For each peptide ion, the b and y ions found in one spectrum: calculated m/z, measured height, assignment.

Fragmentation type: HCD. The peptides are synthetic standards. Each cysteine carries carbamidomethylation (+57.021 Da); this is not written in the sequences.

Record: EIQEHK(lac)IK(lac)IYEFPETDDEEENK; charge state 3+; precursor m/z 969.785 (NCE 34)
[147.11, 9] <y1>;
[243.13, 4] <b2>;
[261.16, 13] <y2>;
[371.19, 2] <b3>;
[390.20, 5] <y3>;
[519.24, 5] <y4>;
[575.81, 36] <b8 2+>;
[603.24, 28] <y10 2+>;
[632.35, 6] <b9 2+>;
[637.29, 9] <b5>;
[648.28, 11] <y5>;
[676.78, 7] <y11 2+>;
[713.88, 1] <b10 2+>;
[763.31, 12] <y6>;
[837.41, 35] <b6>;
[878.34, 12] <y7>;
[950.49, 59] <b7>;
[979.39, 27] <y8>;
[1108.43, 14] <y9>;
[1150.61, 52] <b8>;
[1205.48, 100] <y10>;
[1263.69, 34] <b9>;
[1352.55, 19] <y11>;
[1426.76, 7] <b10>;
[1481.59, 7] <y12>;
[1555.80, 11] <b11>;
[1644.65, 5] <y13>

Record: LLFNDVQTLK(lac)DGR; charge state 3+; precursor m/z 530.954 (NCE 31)
[175.12, 34] <y1>;
[227.18, 43] <b2>;
[232.14, 50] <y2>;
[274.15, 11] <y4 2+>;
[330.69, 12] <y5 2+>;
[347.17, 53] <y3>;
[381.21, 2] <y6 2+>;
[488.29, 18] <b4>;
[547.28, 100] <y4>;
[552.29, 1] <y9 2+>;
[603.31, 26] <b5>;
[609.31, 1] <y10 2+>;
[660.37, 50] <y5>;
[682.84, 1] <y11 2+>;
[702.38, 15] <b6>;
[761.42, 67] <y6>;
[830.44, 4] <b7>;
[889.47, 64] <y7>;
[931.49, 3] <b8>;
[988.54, 4] <y8>;
[1044.57, 1] <b9>;
[1103.57, 6] <y9>;
[1217.61, 2] <y10>

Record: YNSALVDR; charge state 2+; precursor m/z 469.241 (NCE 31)
[175.12, 45] <y1>;
[251.65, 1] <y4 2+>;
[278.11, 30] <b2>;
[290.15, 11] <y2>;
[330.69, 1] <y6 2+>;
[365.15, 6] <b3>;
[389.21, 31] <y3>;
[436.18, 1] <b4>;
[502.30, 50] <y4>;
[549.27, 1] <b5>;
[573.34, 30] <y5>;
[648.34, 1] <b6>;
[660.37, 100] <y6>;
[774.41, 31] <y7>

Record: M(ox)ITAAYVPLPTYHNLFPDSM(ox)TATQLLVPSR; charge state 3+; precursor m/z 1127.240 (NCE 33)
[175.12, 42] <y1>;
[261.13, 70] <b2>;
[262.15, 7] <y2>;
[359.20, 100] <y3>;
[362.17, 52] <b3>;
[433.21, 20] <b4>;
[458.27, 27] <y4>;
[504.25, 32] <b5>;
[571.36, 15] <y5>;
[667.31, 11] <b6>;
[684.44, 10] <y6>;
[766.38, 6] <b7>;
[766.39, 6] <y14 2+>;
[812.50, 8] <y7>;
[913.55, 17] <y8>;
[984.58, 21] <y9>;
[1307.67, 8] <y23 2+>;
[1319.70, 13] <y12>;
[1357.20, 5] <y24 2+>;
[1531.78, 40] <y14>;
[1616.84, 14] <y29 2+>;
[1678.85, 11] <y15>

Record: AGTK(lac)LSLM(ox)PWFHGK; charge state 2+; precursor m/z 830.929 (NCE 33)
[129.07, 5] <b2>;
[147.11, 37] <y1>;
[204.13, 22] <y2>;
[230.11, 8] <b3>;
[341.19, 52] <y3>;
[430.23, 25] <b4>;
[488.26, 35] <y4>;
[543.31, 6] <b5>;
[630.35, 6] <b6>;
[674.34, 9] <y5>;
[716.38, 5] <y11 2+>;
[743.43, 4] <b7>;
[771.39, 100] <y6>;
[918.43, 23] <y7>;
[1031.51, 15] <y8>;
[1118.55, 69] <y9>;
[1231.63, 37] <y10>

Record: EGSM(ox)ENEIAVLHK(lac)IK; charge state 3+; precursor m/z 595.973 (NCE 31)
[147.11, 96] <y1>;
[187.07, 20] <b2>;
[260.20, 100] <y2>;
[299.19, 22] <y4 2+>;
[355.73, 13] <y5 2+>;
[405.27, 21] <y6 2+>;
[440.78, 22] <y7 2+>;
[460.31, 37] <y3>;
[497.33, 13] <y8 2+>;
[550.18, 7] <b5>;
[561.85, 14] <y9 2+>;
[597.37, 68] <y4>;
[618.87, 2] <y10 2+>;
[664.22, 3] <b6>;
[683.39, 15] <y11 2+>;
[710.46, 66] <y5>;
[756.91, 4] <y12 2+>;
[793.27, 21] <b7>;
[809.52, 48] <y6>;
[828.93, 7] <y14 2+>;
[880.56, 41] <y7>;
[977.39, 1] <b9>;
[993.65, 6] <y8>;
[1236.73, 1] <y10>

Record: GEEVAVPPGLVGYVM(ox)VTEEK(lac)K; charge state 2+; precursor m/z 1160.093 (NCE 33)
[147.11, 45] <y1>;
[187.07, 50] <b2>;
[316.11, 100] <b3>;
[347.23, 36] <y2>;
[415.18, 26] <b4>;
[486.22, 51] <b5>;
[706.36, 33] <y5>;
[1540.79, 68] <y13>

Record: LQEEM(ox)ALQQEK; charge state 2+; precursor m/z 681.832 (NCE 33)
[147.11, 88] <y1>;
[242.15, 100] <b2>;
[276.16, 33] <y2>;
[371.19, 17] <b3>;
[404.21, 27] <y3>;
[532.27, 31] <y4>;
[645.36, 35] <y5>;
[716.39, 45] <y6>;
[863.43, 27] <y7>;
[992.47, 44] <y8>;
[1121.51, 96] <y9>

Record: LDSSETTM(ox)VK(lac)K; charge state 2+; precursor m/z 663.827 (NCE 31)
[147.11, 93] <y1>;
[229.12, 100] <b2>;
[347.23, 12] <y2>;
[446.30, 7] <y3>;
[506.25, 4] <y8 2+>;
[593.33, 7] <y4>;
[694.38, 12] <y5>;
[734.32, 5] <b7>;
[795.43, 12] <y6>;
[924.47, 9] <y7>;
[1011.50, 1] <y8>;
[1098.53, 7] <y9>;
[1213.56, 8] <y10>

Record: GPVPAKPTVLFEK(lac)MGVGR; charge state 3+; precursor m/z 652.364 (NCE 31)
[155.08, 100] <b2>;
[166.11, 1] <y3 2+>;
[175.12, 20] <y1>;
[232.14, 24] <y2>;
[254.15, 26] <b3>;
[260.14, 3] <y5 2+>;
[331.21, 9] <y3>;
[351.20, 1] <b4>;
[388.23, 54] <y4>;
[422.24, 2] <b5>;
[424.26, 1] <b9 2+>;
[424.72, 3] <y7 2+>;
[480.80, 8] <b10 2+>;
[519.27, 45] <y5>;
[550.33, 7] <b6>;
[618.85, 3] <b12 2+>;
[647.39, 1] <b7>;
[703.38, 9] <y12 2+>;
[719.39, 37] <y6>;
[748.44, 4] <b8>;
[767.43, 9] <y13 2+>;
[784.43, 2] <b14 2+>;
[847.50, 21] <b9>;
[848.43, 39] <y7>;
[851.47, 14] <y15 2+>;
[901.01, 3] <y16 2+>;
[960.59, 14] <b10>;
[995.50, 35] <y8>;
[1107.66, 5] <b11>;
[1108.58, 12] <y9>;
[1207.65, 2] <y10>;
[1236.70, 5] <b12>;
[1308.70, 1] <y11>;
[1405.75, 28] <y12>